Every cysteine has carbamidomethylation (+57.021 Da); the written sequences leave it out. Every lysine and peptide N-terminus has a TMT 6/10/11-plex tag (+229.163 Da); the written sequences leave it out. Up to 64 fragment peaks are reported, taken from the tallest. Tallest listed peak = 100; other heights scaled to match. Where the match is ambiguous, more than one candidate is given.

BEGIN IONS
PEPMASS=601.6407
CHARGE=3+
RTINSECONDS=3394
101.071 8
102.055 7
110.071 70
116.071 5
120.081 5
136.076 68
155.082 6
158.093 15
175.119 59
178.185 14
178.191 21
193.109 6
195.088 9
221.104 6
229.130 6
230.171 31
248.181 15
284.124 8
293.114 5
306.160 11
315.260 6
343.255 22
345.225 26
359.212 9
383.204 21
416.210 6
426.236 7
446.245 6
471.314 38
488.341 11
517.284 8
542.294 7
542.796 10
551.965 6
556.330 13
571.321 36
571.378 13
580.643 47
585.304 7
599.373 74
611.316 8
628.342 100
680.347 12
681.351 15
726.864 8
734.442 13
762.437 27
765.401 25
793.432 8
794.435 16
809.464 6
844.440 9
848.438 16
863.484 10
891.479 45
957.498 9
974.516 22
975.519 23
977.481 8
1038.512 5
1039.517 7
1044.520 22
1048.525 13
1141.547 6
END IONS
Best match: LQQYEM[Oxidation]HGPEGLR
Probability: 99%
Modified residues: oxidation on M6
Monoisotopic mass: 1801.8984 Da
Precursor error: +1.0 ppm
Explained intensity: 71%
Bond coverage: 10 of 12
Neutral mass: 1801.900 Da
Stretches of unproven order: P9-E10, G11-L12
Fragment assignments: Imm-Q = 101.071, Imm-E = 102.055, Imm-H = 110.071, Imm-Y = 136.076, internal GP = 155.082, y_1-NH3 = 158.093, y_1 = 175.119, internal HG = 195.088, whole tag = 230.171, internal GPE = 284.124, internal YE = 293.114, y_6-NH3 2+ = 306.160, a_1 = 315.260, b_1 = 343.255, y_3 = 345.225, y_7 2+ = 383.204, b_2 = 471.314, y_5 = 571.321, a_3 = 571.378, b_3 = 599.373, y_6-NH3 = 611.316, y_6 = 628.342, a_4 = 734.442, b_4 = 762.437, y_7 = 765.401, y_8-CH4SO = 848.438, a_5 = 863.484, b_5 = 891.479, b_6-CH4SO = 974.516, b_6-CH4SO isotope = 975.519, y_9-CH4SO = 977.481, b_6 = 1038.512

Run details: The sample is from Homo sapiens. Proteins were proteolysed with trypsin. Fragmentation was carried out by HCD, with Q Exactive as the instrument.